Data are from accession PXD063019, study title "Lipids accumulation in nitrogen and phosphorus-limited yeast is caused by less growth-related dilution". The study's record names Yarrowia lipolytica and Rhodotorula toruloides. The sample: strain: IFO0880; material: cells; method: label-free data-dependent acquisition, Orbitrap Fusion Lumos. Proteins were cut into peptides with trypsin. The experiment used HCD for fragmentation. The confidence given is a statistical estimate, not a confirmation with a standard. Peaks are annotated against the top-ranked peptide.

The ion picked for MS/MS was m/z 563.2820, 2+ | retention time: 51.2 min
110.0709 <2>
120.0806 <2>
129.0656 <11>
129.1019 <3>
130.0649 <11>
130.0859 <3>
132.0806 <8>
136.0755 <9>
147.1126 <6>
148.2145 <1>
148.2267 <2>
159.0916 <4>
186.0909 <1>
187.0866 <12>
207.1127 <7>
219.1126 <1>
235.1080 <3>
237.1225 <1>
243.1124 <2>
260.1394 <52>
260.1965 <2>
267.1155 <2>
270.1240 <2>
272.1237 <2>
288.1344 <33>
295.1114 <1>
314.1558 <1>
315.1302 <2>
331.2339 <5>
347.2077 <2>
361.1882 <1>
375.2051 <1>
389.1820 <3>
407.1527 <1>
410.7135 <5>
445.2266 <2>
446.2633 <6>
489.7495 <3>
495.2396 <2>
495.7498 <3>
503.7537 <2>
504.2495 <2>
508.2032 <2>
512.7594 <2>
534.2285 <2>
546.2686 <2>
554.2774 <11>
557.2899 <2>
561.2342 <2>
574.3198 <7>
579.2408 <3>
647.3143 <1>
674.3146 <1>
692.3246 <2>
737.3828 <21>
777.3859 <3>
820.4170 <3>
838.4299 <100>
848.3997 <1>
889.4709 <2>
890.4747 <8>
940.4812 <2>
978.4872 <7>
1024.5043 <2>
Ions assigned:
mz,ion
147.1126,y1
260.1965,y2
331.2339,y3
446.2633,y4
574.3198,y5
737.3828,y6
838.4299,y7
1024.5043,y8
512.7594,y8 2+
288.1344,b2
389.1820,b3
129.1019,y1-H2O
130.0859,y1-NH3
557.2899,y5-NH3
820.4170,y7-H2O
410.7135,y7-H2O 2+
503.7537,y8-H2O 2+
504.2495,y8-NH3 2+
270.1240,b2-H2O
260.1394,a2
361.1882,a3
554.2774,prec-H2O 2+
315.1302,internal QDA
407.1527,internal YQD
508.2032,internal TYQD
136.0755,imm(Y)
159.0916,imm(W)
First choice: TWTYQDALK, probability 99%
Modified residues: none; Chemical formula: C52H76N12O16; Precursor mass error: -0.7 ppm; Bond coverage: 8 of 8; Measured neutral mass: 1124.549 Da